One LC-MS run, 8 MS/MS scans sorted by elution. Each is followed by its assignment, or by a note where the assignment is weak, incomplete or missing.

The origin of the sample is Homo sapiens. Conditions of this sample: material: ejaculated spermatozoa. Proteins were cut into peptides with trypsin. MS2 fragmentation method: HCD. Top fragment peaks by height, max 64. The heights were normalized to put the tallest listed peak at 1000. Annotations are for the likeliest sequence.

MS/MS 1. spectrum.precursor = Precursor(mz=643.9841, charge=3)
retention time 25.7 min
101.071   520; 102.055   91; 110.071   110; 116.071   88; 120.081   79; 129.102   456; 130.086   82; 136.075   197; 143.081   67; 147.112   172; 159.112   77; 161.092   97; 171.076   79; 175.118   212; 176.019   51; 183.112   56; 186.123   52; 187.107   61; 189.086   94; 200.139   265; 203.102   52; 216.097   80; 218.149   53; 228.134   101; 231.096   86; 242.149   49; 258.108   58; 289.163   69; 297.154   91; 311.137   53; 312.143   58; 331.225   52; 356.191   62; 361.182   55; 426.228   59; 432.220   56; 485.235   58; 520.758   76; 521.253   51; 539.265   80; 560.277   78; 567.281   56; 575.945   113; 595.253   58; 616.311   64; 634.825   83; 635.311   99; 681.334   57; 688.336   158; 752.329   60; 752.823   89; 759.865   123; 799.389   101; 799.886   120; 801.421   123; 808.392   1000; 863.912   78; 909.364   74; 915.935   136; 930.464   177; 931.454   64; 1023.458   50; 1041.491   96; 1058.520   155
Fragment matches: 101.071 is imm(Q); 102.055 is imm(E); 159.112 is a2; 175.118 is y1; 187.107 is b2; 297.154 is b3-H2O; 539.265 is y13 3+; 616.311 is y9 2+; 759.865 is y12 2+; 799.389 is y13-H2O 2+; 799.886 is y13-NH3 2+; 808.392 is y13 2+; 863.912 is y14-NH3 2+; 915.935 is y15 2+
Proposed sequence: VSQPSAEVWN[Deamidated]ENKERR [0.45]; else VSQPSAEVWNEN[Deamidated]KERR [0.45]
The peaks do not settle the modification site.
Organism: Homo sapiens

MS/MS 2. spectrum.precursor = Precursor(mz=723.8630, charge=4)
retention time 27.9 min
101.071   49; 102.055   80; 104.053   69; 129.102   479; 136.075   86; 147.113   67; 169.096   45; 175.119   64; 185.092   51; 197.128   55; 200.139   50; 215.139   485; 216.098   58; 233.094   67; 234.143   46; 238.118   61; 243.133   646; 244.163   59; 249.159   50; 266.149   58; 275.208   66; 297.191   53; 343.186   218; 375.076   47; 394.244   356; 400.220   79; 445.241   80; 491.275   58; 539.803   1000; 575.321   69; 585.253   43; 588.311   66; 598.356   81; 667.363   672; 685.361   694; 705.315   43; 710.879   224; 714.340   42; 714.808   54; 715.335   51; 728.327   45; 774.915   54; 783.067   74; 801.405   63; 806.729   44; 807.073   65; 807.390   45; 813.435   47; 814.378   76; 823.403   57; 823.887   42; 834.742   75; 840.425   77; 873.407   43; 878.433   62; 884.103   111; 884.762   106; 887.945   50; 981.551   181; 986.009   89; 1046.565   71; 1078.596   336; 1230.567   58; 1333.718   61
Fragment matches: 101.071 is imm(Q); 102.055 is imm(E); 104.053 is imm(M); 169.096 is internal AP; 175.119 is y1; 185.092 is internal SP; 200.139 is internal AK; 216.098 is internal NT; 233.094 is internal MT; 266.149 is internal APP; 297.191 is internal PAK; 343.186 is y6 2+; 394.244 is internal PPAK; 445.241 is y13 3+; 491.275 is y9 2+; 539.803 is y10 2+; 575.321 is y11 2+; 588.311 is y5; 667.363 is y13 2+; 685.361 is y6; 710.879 is y14 2+; 728.327 is b13-NH3 2+; 774.915 is y15 2+; 801.405 is b23 3+; 981.551 is y9; 1078.596 is y10; 1230.567 is b11; 1333.718 is y13
Proposed sequence: [Acetyl]-LEMTAAKNTNNNQSPSAPPAKPPSTQR [0.85]; else LEMTAAK[Acetyl]NTNNNQSPSAPPAKPPSTQR [0.05]
The peaks do not settle the modification site.
Formula: C120H198N38O43S
Cleavages seen: 11 of 26
Organism: Homo sapiens

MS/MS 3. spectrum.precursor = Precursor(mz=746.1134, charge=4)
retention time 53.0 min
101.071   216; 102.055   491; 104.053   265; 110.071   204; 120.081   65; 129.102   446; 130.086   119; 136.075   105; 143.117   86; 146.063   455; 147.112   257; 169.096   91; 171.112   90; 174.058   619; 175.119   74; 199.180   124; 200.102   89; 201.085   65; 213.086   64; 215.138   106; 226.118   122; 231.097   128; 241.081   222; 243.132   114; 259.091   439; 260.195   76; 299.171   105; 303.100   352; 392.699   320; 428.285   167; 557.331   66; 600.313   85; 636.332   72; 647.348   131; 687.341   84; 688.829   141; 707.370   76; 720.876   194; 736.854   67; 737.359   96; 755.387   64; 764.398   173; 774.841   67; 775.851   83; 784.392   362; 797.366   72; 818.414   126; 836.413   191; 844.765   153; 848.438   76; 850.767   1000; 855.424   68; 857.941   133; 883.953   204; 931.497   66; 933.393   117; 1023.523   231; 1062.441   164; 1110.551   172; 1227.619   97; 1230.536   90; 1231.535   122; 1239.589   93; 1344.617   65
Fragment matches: 101.071 is imm(Q); 102.055 is imm(E); 104.053 is imm(M); 110.071 is imm(H); 129.102 is y1-H2O; 130.086 is y1-NH3; 146.063 is a1; 147.112 is y1; 169.096 is internal PA; 174.058 is b1; 201.085 is internal EA; 226.118 is internal PQ; 231.097 is internal EE-CO; 241.081 is internal EE-H2O; 259.091 is internal EE; 303.100 is b2; 392.699 is y8 2+; 600.313 is y6; 636.332 is internal PPQEAL; 687.341 is y7; 688.829 is y14 2+; 784.392 is y8; 818.414 is y24 3+; 850.767 is y25 3+; 855.424 is y9; 857.941 is y17 2+; 1023.523 is y11; 1110.551 is y12; 1239.589 is y13
Proposed sequence: [Acetyl]-MEEPPQEALAEPLKHESPAAPSSAGHTK [0.99]
Formula: C128H201N35O45S
Cleavages seen: 14 of 27
Organism: Homo sapiens

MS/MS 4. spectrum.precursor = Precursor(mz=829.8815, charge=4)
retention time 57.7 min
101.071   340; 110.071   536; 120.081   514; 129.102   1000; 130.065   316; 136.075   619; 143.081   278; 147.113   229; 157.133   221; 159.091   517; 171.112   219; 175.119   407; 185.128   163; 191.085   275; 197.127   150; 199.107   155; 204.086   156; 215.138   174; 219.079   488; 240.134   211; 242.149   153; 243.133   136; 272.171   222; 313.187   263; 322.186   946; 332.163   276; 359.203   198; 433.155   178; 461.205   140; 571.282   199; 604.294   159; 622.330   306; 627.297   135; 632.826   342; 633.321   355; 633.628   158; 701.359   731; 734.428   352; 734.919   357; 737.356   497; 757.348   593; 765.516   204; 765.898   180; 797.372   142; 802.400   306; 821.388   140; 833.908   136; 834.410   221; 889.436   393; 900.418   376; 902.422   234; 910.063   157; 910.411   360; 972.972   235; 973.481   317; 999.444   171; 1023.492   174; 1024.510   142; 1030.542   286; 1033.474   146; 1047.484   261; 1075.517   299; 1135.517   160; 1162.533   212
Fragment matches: 110.071 is imm(H); 120.081 is imm(F); 136.075 is imm(Y); 159.091 is imm(W); 171.112 is internal PT-CO; 175.119 is y1; 191.085 is a2; 199.107 is internal PT; 215.138 is internal LE-CO; 219.079 is b2; 243.133 is internal LE; 322.186 is y2; 332.163 is b3; 461.205 is b4; 604.294 is b16 3+; 622.330 is y5; 737.356 is y6; 757.348 is b20 3+; 900.418 is y7; 902.422 is b8; 1033.474 is y26 3+; 1047.484 is y8; 1135.517 is b20 2+
Proposed sequence: SMLEKPTDGREVVC[Carbamidomethyl]HASAWDFYN[Deamidated]GKDFR [0.90]
Formula: C145H214N40O46S2
Cleavages seen: 11 of 27
Organism: Homo sapiens

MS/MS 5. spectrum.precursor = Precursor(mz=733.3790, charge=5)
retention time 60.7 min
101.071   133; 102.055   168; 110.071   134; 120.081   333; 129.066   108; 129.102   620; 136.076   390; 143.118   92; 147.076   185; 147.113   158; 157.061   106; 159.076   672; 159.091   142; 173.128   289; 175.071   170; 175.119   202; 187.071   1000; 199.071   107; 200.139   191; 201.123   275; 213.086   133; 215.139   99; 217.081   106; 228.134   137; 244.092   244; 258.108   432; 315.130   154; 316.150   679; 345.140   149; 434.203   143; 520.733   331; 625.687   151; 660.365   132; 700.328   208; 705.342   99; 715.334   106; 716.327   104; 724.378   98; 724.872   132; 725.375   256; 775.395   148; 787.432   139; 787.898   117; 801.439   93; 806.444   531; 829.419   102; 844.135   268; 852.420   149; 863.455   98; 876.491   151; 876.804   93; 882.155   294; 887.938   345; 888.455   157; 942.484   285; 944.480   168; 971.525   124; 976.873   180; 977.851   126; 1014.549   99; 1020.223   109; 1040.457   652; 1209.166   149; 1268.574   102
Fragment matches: 101.071 is imm(Q); 102.055 is imm(E); 129.102 is y1-H2O; 147.113 is y1; 159.076 is a2; 187.071 is b2; 258.108 is b3; 345.140 is b4; 660.365 is y11 2+; 787.432 is y20 3+; 806.444 is y21 3+; 844.135 is y22 3+; 882.155 is y23 3+; 976.873 is y26 3+; 1209.166 is y21 2+
Proposed sequence: DAASSSSEGNLNLGSLEEKEIIVIKDTEKKDQSK [0.90]
Formula: C153H260N42O61
Cleavages seen: 10 of 33
Organism: Homo sapiens

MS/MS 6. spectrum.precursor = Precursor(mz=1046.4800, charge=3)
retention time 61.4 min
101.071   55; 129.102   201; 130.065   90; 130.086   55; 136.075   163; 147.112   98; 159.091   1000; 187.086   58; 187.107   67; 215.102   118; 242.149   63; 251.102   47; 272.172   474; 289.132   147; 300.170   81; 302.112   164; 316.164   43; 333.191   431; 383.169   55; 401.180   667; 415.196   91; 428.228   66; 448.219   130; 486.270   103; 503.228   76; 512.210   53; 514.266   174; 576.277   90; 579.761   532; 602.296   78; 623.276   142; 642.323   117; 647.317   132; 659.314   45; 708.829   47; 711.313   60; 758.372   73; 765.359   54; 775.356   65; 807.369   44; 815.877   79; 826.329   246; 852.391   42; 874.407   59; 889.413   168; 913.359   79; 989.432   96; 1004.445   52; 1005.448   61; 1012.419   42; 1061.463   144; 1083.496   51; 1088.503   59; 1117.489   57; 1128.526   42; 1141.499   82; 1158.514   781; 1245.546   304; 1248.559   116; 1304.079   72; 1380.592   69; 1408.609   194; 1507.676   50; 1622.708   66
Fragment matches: 101.071 is imm(Q); 129.102 is y1-H2O; 130.086 is y1-NH3; 136.075 is imm(Y); 147.112 is y1; 159.091 is imm(W); 187.107 is a2; 215.102 is b2; 242.149 is internal LQ; 251.102 is internal YS; 289.132 is internal C[Carbamidomethyl]K; 300.170 is internal WL; 302.112 is internal DW; 316.164 is y2-NH3; 333.191 is y2; 383.169 is b3-H2O; 401.180 is b3; 415.196 is internal DWL; 428.228 is internal WLQ; 448.219 is y3; 486.270 is a4; 503.228 is internal C[Carbamidomethyl]KVD; 512.210 is internal PGDNQ; 514.266 is b4; 576.277 is y4; 579.761 is y10 2+; 623.276 is y11 2+; 642.323 is b5; 647.317 is y5; 708.829 is b12 2+; 758.372 is b13 2+; 807.369 is b14-NH3 2+; 815.877 is b14 2+; 852.391 is y15-H2O 2+; 889.413 is y7; 1004.445 is y8; 1005.448 is y17 2+; 1061.463 is y9; 1083.496 is y19 2+; 1128.526 is b10; 1158.514 is y10; 1245.546 is y11; 1248.559 is y22 2+; 1304.079 is y23-NH3 2+; 1408.609 is y12; 1507.676 is y13; 1622.708 is y14
Proposed sequence: VDWLQSQN[Deamidated]GVC[Carbamidomethyl]KVDVYSPGDNQAQDWK [0.90]; else VDWLQSQ[Deamidated]NGVC[Carbamidomethyl]KVDVYSPGDNQAQDWK [0.10]
The peaks do not settle the modification site.
Formula: C136H201N37O47S
Cleavages seen: 20 of 26
Organism: Homo sapiens

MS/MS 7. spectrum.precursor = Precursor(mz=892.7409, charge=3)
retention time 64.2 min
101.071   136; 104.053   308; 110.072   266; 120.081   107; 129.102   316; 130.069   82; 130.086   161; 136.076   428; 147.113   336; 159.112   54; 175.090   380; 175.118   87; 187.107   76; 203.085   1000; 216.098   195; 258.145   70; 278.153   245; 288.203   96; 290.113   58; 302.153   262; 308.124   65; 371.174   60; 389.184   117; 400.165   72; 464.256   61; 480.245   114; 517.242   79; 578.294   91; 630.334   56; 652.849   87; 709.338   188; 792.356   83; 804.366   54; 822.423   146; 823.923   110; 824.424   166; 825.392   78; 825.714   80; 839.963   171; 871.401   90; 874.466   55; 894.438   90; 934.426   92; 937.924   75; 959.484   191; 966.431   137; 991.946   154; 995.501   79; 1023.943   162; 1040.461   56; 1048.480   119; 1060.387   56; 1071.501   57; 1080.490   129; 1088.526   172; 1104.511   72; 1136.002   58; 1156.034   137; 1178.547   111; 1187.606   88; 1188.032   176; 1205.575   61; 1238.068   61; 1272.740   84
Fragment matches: 101.071 is imm(Q); 104.053 is imm(M); 110.072 is imm(H); 129.102 is y1-H2O; 130.086 is y1-NH3; 147.113 is y1; 159.112 is internal VS-CO; 175.090 is a2; 187.107 is internal VS; 203.085 is b2; 216.098 is internal SQ; 258.145 is internal AVS; 278.153 is y2; 302.153 is b3; 371.174 is b4-H2O; 389.184 is b4; 464.256 is y4; 480.245 is y8 2+; 517.242 is b5; 578.294 is y5; 630.334 is b6; 709.338 is y6; 792.356 is y21 3+; 822.423 is y7; 937.924 is y16 2+; 959.484 is y8; 966.431 is y17 2+; 991.946 is y18-CH4SO 2+; 1023.943 is y18 2+; 1071.501 is y9-NH3; 1080.490 is y19 2+; 1088.526 is y9; 1136.002 is y20-NH3 2+; 1156.034 is y21-CH4SO 2+; 1187.606 is y10; 1188.032 is y21 2+
Proposed sequence: MAVSQIDGHM[Oxidation]SGQMVEHLMNSVMK [0.50]; else MAVSQIDGHMSGQM[Oxidation]VEHLMNSVMK [0.50]
The peaks do not settle the modification site.
Organism: Homo sapiens

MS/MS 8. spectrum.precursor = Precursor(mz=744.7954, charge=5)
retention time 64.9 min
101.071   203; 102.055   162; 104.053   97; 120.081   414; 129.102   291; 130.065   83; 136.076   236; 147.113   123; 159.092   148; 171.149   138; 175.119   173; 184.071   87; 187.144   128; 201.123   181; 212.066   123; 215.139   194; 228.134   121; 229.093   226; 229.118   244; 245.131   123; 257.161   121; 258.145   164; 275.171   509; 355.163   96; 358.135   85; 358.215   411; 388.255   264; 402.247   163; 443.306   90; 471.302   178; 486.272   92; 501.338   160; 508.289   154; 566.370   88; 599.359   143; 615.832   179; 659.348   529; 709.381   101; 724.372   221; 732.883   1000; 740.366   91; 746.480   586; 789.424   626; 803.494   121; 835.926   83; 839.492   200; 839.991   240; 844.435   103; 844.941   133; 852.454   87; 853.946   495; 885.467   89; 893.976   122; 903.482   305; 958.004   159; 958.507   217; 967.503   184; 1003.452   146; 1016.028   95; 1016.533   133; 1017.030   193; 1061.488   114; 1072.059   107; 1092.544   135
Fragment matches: 101.071 is imm(Q); 102.055 is imm(E); 120.081 is imm(F); 136.076 is imm(Y); 175.119 is y1; 187.144 is internal TL-CO; 201.123 is internal VE-CO; 212.066 is b2-NH3; 215.139 is internal TL; 228.134 is internal VQ; 229.093 is b2; 229.118 is internal VE; 355.163 is internal PQE; 358.135 is b3; 402.247 is y6 2+; 508.289 is y8 2+; 615.832 is y10 2+; 659.348 is b12 2+; 724.372 is y12-NH3 2+; 732.883 is y12 2+; 789.424 is y13 2+; 803.494 is y6; 835.926 is b15-NH3 2+; 844.435 is b15 2+; 844.941 is y14-H2O 2+; 853.946 is y14 2+; 885.467 is b16-NH3 2+; 893.976 is b16 2+; 903.482 is y15 2+; 958.004 is b17 2+; 958.507 is y16-H2O 2+; 967.503 is y16 2+; 1072.059 is b19 2+; 1092.544 is b10
Proposed sequence: NNETLVQHGVKPQEIVQVEIFSTNPDLYPVRR [0.90]
Formula: C165H263N47O51
Cleavages seen: 14 of 31
Organism: Homo sapiens